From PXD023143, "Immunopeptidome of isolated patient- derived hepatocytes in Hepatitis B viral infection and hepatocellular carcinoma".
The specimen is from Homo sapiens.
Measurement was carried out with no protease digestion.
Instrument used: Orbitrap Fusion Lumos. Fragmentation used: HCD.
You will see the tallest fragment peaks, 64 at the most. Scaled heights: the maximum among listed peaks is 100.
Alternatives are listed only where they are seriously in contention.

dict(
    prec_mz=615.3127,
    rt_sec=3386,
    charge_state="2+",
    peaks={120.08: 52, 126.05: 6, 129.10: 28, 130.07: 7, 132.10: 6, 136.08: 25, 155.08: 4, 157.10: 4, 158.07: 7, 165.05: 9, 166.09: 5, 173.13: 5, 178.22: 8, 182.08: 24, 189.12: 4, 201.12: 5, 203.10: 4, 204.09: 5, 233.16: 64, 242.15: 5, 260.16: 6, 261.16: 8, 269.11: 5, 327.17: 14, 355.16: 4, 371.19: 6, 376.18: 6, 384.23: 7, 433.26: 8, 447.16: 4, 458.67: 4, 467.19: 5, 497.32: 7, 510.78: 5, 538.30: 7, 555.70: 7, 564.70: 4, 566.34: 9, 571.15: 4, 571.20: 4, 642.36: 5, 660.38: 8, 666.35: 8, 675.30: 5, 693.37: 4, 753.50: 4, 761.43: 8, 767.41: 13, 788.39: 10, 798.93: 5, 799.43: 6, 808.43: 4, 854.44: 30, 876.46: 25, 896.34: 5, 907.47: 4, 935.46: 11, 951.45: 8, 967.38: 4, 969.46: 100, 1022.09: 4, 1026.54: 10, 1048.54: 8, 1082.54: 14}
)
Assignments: y1 (182.08), y4 (538.30), y5 (666.35), y6 (767.41), y7 (854.44), y8 (969.46), y9 (1082.54), b2 (261.16), b3 (376.18), b8 (935.46), b9 (1048.54), y8-H2O (951.45), b6-NH3 (675.30), a2 (233.16), int(SL-CO) (173.13), int(SL) (201.12), imm. F (120.08), imm. Y (136.08)
Candidates:
- FLDSTQRSLY, probability 0.99
Modified residues: none
Elemental formula: C55H84N14O18
Monoisotopic mass: 1228.6088 Da
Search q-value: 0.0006
Protein: Zinc finger protein 333 (ZNF333, Q96JL9)
Neutral mass: 1228.611 Da